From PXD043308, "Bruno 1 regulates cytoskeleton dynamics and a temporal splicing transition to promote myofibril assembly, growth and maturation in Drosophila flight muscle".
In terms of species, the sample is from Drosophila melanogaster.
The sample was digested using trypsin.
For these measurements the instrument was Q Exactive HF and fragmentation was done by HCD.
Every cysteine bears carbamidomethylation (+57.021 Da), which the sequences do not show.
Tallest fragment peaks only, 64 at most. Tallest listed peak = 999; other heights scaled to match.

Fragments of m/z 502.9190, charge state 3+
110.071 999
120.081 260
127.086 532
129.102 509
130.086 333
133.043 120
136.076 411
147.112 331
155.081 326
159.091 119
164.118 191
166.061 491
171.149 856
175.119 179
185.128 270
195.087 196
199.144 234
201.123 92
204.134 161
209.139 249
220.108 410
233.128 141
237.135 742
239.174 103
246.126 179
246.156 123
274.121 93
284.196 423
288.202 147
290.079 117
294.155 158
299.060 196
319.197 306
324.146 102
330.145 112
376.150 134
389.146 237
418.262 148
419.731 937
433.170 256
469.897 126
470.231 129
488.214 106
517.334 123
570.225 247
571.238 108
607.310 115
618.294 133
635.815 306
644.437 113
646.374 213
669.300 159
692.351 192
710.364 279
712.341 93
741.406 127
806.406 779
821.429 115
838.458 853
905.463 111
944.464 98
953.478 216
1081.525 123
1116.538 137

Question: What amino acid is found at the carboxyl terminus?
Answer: Lysine, symbol K.

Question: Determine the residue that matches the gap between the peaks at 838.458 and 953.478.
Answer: The gap is 115.020, which matches aspartate (D), residue mass 115.027.

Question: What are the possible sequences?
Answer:
1. VHGPYDPARFYGK, very strong, 99%

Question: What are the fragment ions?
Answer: 110.071 [immonium H] | 120.081 [immonium F] | 129.102 [y1-H2O] | 130.086 [y1-NH3] | 136.076 [immonium Y] | 147.112 [y1] | 204.134 [y2] | 209.139 [a2] | 237.135 [b2] | 294.155 [b3] | 376.150 [internal PYD] | 419.731 [y7 2+] | 433.170 [internal GPYD] | 469.897 [y12 3+] | 470.231 [y12 3+ M+1] | 607.310 [y10 2+] | 635.815 [y11 2+] | 669.300 [b6] | 692.351 [internal PARFYG] | 741.406 [y6] | 821.429 [y7-NH3] | 838.458 [y7] | 953.478 [y8] | 1116.538 [y9]